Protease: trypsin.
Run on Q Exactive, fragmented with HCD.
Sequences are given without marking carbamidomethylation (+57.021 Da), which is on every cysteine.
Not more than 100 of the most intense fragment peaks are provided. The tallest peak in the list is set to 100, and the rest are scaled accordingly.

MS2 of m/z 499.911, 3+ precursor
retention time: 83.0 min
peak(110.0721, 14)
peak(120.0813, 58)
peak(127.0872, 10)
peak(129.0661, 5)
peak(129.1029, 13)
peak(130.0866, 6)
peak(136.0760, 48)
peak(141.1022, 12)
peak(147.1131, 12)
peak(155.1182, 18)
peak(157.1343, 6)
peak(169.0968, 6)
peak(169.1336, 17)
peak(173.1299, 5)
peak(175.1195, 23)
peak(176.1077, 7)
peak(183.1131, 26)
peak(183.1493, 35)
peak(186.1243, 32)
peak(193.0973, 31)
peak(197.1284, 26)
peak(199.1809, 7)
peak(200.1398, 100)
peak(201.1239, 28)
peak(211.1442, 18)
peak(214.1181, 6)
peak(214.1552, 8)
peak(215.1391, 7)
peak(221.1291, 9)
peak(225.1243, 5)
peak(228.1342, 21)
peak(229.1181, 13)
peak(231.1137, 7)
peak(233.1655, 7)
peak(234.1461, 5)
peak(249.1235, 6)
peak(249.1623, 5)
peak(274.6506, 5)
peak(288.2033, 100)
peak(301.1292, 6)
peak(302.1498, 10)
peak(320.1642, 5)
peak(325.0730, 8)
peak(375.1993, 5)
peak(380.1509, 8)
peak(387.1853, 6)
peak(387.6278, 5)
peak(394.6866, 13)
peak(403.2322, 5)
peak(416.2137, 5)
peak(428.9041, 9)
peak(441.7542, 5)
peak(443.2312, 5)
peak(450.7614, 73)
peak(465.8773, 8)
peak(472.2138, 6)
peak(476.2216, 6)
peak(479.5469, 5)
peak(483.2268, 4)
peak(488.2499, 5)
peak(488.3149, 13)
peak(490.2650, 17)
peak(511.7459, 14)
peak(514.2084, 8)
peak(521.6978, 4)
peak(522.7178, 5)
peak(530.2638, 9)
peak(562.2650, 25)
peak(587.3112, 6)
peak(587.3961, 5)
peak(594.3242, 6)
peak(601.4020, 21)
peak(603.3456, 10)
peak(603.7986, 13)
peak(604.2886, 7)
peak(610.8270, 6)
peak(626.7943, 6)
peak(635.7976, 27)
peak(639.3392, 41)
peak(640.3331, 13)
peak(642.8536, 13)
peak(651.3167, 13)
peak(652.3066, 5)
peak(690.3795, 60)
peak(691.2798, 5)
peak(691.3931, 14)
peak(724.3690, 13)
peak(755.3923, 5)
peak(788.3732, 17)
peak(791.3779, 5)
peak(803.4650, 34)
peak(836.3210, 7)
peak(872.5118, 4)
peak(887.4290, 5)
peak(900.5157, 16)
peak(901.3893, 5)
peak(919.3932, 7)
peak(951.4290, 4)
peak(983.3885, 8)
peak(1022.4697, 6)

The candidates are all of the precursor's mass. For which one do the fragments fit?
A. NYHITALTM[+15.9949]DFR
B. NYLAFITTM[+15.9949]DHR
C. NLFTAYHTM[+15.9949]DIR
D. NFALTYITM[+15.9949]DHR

Result: C, NLFTAYHTM[+15.9949]DIR. Counting the matched b and y ions gives 1 for A, 1 for B, 14 for C and 5 for D.

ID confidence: firm
Fragment annotation: {"288.2033": "y2", "200.1398": "a2", "120.0813": "immonium F", "136.0760": "immonium Y", "635.7976": "y10 2+", "562.2650": "y9 2+", "175.1195": "y1", "228.1342": "b2", "788.3732": "y6", "511.7459": "y8 2+", "110.0721": "immonium H", "394.6866": "y6 2+", "603.7986": "y10-CH4SO 2+", "651.3167": "y5", "530.2638": "b5-NH3", "476.2216": "y7 2+", "587.3112": "y5-CH4SO", "626.7943": "y10-H2O 2+", "1022.4697": "y8", "375.1993": "b3", "403.2322": "y3", "483.2268": "int FTAY", "951.4290": "y7"}